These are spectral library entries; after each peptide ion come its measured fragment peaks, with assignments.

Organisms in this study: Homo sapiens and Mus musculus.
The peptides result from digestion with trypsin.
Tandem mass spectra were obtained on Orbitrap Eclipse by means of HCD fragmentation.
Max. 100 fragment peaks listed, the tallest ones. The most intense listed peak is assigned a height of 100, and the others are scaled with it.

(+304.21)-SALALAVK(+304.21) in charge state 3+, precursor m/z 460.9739
(120.081, 1),(136.076, 1),(143.118, 6),(157.134, 5) AL-CO internal
(179.170, 1),(181.478, 6),(185.129, 4) AL internal,(186.087, 2)
(230.170, 6),(232.177, 2),(233.180, 5),(288.688, 1)
(305.215, 7) cleaved tag,(324.206, 1),(364.252, 2) a1,(374.236, 1)
(388.289, 2),(392.247, 13) b1,(406.263, 1),(434.257, 5)
(435.289, 6) a2,(445.273, 4) b2-H2O,(450.317, 2),(451.320, 59) y1
(463.284, 46) b2,(548.373, 11) a3,(550.389, 28) y2,(558.358, 1) b3-H2O
(563.300, 2),(564.303, 3),(575.365, 3),(576.368, 78) b3
(603.415, 1) y3-H2O,(604.316, 1),(619.410, 8) a4,(620.321, 5)
(621.325, 11),(621.426, 15) y3,(622.327, 13),(629.394, 1) b4-H2O
(646.403, 4),(647.405, 100) b4,(706.413, 2),(707.416, 5)
(732.494, 2) a5,(734.409, 2),(734.510, 1) y4,(735.411, 3)
(760.489, 12) b5,(831.526, 3) b6
Confidence: 0.99

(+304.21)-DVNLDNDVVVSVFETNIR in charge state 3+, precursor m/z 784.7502
(120.081, 35) immonium F,(136.076, 41),(155.118, 5),(158.092, 6) y1-NH3
(171.149, 10),(175.119, 26) y1,(181.474, 99),(181.481, 29)
(183.112, 11),(183.149, 9),(187.108, 10) VS internal,(200.139, 7) NL-CO internal
(202.082, 5) DN-CO internal,(213.087, 6),(216.098, 5) TN internal,(226.082, 4)
(228.134, 8) NL internal,(229.118, 8) LD internal,(230.077, 20) DN internal,(230.170, 10)
(232.177, 5),(233.180, 10),(244.093, 6),(249.123, 6) FE-CO internal
(262.119, 5),(268.166, 13),(271.177, 5) y2-NH3,(277.118, 10) FE internal
(278.114, 13),(288.203, 10) y2,(294.670, 5),(305.215, 14) cleaved tag
(317.180, 6),(323.225, 9),(325.187, 8),(329.144, 5) NDV internal
(338.183, 12),(342.204, 5),(343.162, 6) NLD internal,(345.104, 18) DND internal
(348.256, 7),(351.211, 10),(355.208, 14),(362.236, 5)
(373.722, 11),(376.252, 19),(399.719, 6),(418.211, 5)
(418.299, 6),(418.711, 6),(420.242, 40) b1,(434.259, 5)
(451.320, 32),(458.187, 8) LDND internal,(459.290, 5),(477.299, 12)
(503.294, 22) y4,(519.310, 42) b2,(533.250, 6),(536.766, 6)
(537.257, 10),(537.287, 5),(545.771, 43),(564.405, 6)
(572.796, 6),(588.333, 7),(605.357, 5) a3,(606.342, 17)
(632.338, 17) y5,(633.353, 100) b3,(633.392, 6),(679.388, 24)
(718.441, 6) a4,(743.386, 6),(745.395, 5),(746.438, 42) b4
(766.419, 17),(767.423, 19),(779.404, 49) y6,(831.419, 6)
(835.411, 78),(861.463, 33) b5,(878.472, 27) y7,(913.485, 14)
(914.491, 22),(931.406, 5),(948.494, 19),(965.504, 62) y8
(975.507, 8) b6,(979.490, 5),(1061.559, 5),(1064.573, 49) y9
(1073.508, 12) b7-NH3,(1090.532, 61) b7,(1163.641, 38) y10,(1175.599, 5)
(1177.602, 5),(1189.601, 13) b8,(1245.566, 5),(1262.709, 7) y11
Confidence: 0.99

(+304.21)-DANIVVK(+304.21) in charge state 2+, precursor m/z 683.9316
(120.081, 3),(136.075, 3),(173.149, 4),(175.119, 4)
(179.170, 6),(181.474, 34),(181.481, 21),(183.113, 2)
(186.087, 5) AN internal,(200.140, 2) NI-CO internal,(225.099, 2),(228.134, 4) NI internal
(229.118, 2),(230.170, 41),(232.177, 8),(233.180, 23)
(269.106, 3),(290.183, 3),(291.180, 3),(299.171, 6) ANI internal
(301.114, 2),(305.214, 31) cleaved tag,(322.240, 4),(323.224, 3)
(348.256, 13),(376.251, 20),(386.203, 3),(388.288, 13)
(389.253, 3),(395.270, 3),(398.241, 3) ANIV internal,(403.139, 3)
(404.283, 3),(414.199, 3),(419.258, 4),(420.241, 40) b1
(427.158, 3),(450.318, 2),(451.320, 86) y1,(463.284, 5) a2
(476.315, 4),(491.278, 19) b2,(504.310, 23),(540.243, 3)
(548.372, 4),(550.388, 46) y2,(560.373, 2),(564.404, 12)
(575.384, 6),(577.327, 12) a3,(603.378, 13),(605.321, 100) b3
(606.305, 8),(628.341, 2),(633.389, 3),(635.440, 14)
(649.456, 37) y3,(656.336, 3),(659.442, 4),(674.924, 2) precursor-H2O^2+
(675.418, 6) precursor-NH3^2+,(690.410, 38) a4,(702.412, 6),(704.423, 3)
(717.411, 3),(718.405, 87) b4,(720.421, 9),(732.421, 25)
(762.540, 10) y4,(764.483, 8),(772.524, 3),(775.460, 3)
(786.484, 3),(789.479, 11) a5,(800.448, 4) b5-NH3,(802.462, 2)
(803.458, 19),(815.496, 2),(817.473, 72) b5,(833.504, 8)
(863.552, 4),(876.583, 7) y5,(888.546, 7) a6,(916.542, 42) b6
(917.528, 3),(934.552, 3),(947.620, 12) y6,(964.542, 2)
(991.609, 5),(1062.647, 7),(1134.686, 3),(1137.691, 9)
(1188.696, 4),(1190.699, 4),(1192.710, 5),(1194.714, 3)
(1205.718, 27),(1206.615, 3),(1209.729, 16),(1211.736, 27)
Confidence: 0.98

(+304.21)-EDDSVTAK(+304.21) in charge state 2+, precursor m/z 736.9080
(169.133, 7),(175.119, 3),(176.160, 4),(178.166, 5)
(179.170, 14),(181.475, 28),(181.482, 5),(197.128, 5)
(219.147, 2),(230.170, 32),(232.177, 20),(233.180, 52)
(255.109, 4),(273.120, 4),(273.157, 3),(290.184, 7)
(293.194, 3),(305.214, 40) cleaved tag,(318.093, 3) DDS internal,(325.187, 7)
(354.178, 3),(361.221, 5),(362.219, 3),(388.148, 3)
(388.288, 16),(392.247, 4),(406.262, 17) a1,(434.257, 34) b1
(450.318, 3),(451.282, 3),(451.320, 80) y1,(462.269, 7)
(477.300, 3),(507.338, 5),(521.289, 5) a2,(522.357, 53) y2
(538.352, 18),(549.284, 47) b2,(579.379, 3),(592.326, 4)
(605.395, 3) y3-H2O,(623.405, 78) y3,(636.316, 25) a3,(637.420, 7)
(648.370, 4),(661.282, 2),(662.278, 3),(664.311, 93) b3
(707.352, 10),(722.473, 13) y4,(723.348, 14) a4,(727.902, 7) precursor-H2O^2+
(733.332, 12) b4-H2O,(733.434, 20),(751.343, 77) b4,(763.397, 3)
(766.463, 3),(791.493, 3) y5-H2O,(804.405, 5),(808.401, 7)
(809.505, 37) y5,(822.416, 40) a5,(832.401, 17) b5-H2O,(836.395, 30)
(837.500, 10),(850.411, 58) b5,(861.361, 3),(878.421, 2)
(907.432, 8),(923.462, 7) a6,(924.532, 18) y6,(933.448, 29) b6-H2O
(935.464, 16),(951.458, 46) b6,(952.525, 3),(978.469, 5)
(994.502, 6) a7,(1004.485, 22) b7-H2O,(1008.465, 3),(1022.496, 29) b7
(1039.558, 14) y7,(1040.509, 11),(1079.499, 6),(1150.537, 4)
(1152.533, 3),(1154.536, 2),(1168.600, 17),(1222.617, 4)
(1240.635, 10),(1243.642, 7),(1276.636, 3),(1282.649, 5)
(1293.662, 14),(1294.653, 21),(1297.663, 7),(1299.677, 3)
(1311.672, 100),(1314.681, 33),(1317.689, 15),(1342.672, 2)
Confidence: 0.99